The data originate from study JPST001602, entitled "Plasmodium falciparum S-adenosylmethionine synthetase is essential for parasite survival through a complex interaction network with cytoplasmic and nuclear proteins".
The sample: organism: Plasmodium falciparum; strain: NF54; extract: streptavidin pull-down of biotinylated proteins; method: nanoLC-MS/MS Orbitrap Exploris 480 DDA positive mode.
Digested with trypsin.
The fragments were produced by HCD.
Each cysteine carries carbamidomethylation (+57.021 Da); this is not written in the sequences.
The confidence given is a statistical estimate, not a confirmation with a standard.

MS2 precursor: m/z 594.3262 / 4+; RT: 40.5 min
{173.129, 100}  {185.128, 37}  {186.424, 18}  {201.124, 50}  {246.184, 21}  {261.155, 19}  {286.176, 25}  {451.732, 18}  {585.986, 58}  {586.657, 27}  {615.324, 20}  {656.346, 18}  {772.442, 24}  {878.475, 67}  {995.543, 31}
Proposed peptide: AITVFSPDGHLLQVEHALEAVK, probability 90%
Modified residues: none
Elemental formula: C108H172N28O32
Theoretical neutral mass: 2373.2692 Da
Precursor error: +2.7 ppm
Cleavages seen: 6 of 21
Ion assignments: internal TV-CO = 173.129, y_16++ = 878.475, y_16+++ = 585.986, internal TV = 201.124, b_2 = 185.128, y_9 = 995.543, b_3 = 286.176, y_14++ = 772.442, y_2 = 246.184